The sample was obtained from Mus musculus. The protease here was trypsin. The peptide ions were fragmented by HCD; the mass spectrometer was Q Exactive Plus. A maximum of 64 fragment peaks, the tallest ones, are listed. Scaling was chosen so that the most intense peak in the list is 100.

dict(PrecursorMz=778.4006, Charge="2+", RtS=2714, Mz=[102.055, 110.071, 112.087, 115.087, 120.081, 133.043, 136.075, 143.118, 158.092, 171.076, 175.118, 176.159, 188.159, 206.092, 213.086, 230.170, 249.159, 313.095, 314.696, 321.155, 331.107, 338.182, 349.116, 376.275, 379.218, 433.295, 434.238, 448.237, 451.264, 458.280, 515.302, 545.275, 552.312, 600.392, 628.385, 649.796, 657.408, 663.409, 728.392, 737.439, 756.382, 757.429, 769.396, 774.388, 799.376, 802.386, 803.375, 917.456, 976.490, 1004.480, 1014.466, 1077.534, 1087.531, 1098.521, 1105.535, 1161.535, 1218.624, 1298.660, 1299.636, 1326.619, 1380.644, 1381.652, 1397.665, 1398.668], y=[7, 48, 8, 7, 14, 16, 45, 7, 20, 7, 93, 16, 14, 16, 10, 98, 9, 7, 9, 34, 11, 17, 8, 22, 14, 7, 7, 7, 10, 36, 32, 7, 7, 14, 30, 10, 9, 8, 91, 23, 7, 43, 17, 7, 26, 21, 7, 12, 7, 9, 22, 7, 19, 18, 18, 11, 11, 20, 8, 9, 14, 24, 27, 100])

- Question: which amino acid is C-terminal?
  That is arginine (R).

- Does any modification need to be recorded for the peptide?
  Yes, list a TMT 6/10/11-plex tag on the N-terminus, succinylation on K1 and carbamidomethylation on C5.

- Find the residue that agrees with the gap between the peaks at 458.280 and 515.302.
  Difference 57.022, in line with glycine (G) (residue mass 57.021).

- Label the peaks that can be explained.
  175.118: y1
338.182: y2
451.264: y3
552.312: y4
799.376: y6
1098.521: y9
458.280: b1
515.302: b2
628.385: b3
757.429: b4
917.456: b5
1004.480: b6
1105.535: b7
1218.624: b8
158.092: y1-NH3
321.155: y2-NH3
434.238: y3-NH3
1087.531: b7-H2O
600.392: a3
976.490: a6
769.396: p-H2O(2+)
331.107: internal C[+57.0215]ST-H2O
349.116: internal C[+57.0215]ST
102.055: imm(E)
112.087: imm(R-NH3)
133.043: imm(C(cam))
136.075: imm(Y)
230.170: cleaved tag

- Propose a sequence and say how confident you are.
  [+229.1629]-K[+100.0160]GLEC[+57.0215]STLYR - 90%

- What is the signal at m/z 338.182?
  At m/z 338.182 the ion is y2, which denotes the last 2 residues (YR), charge 1+.

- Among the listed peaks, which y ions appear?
  y1, y2, y3, y4, y6 and y9.

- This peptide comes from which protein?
  Phosphatidylinositol 3-kinase regulatory subunit alpha (Pik3r1, P26450), residues 142 to 151.

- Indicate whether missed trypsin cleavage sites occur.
  It has none.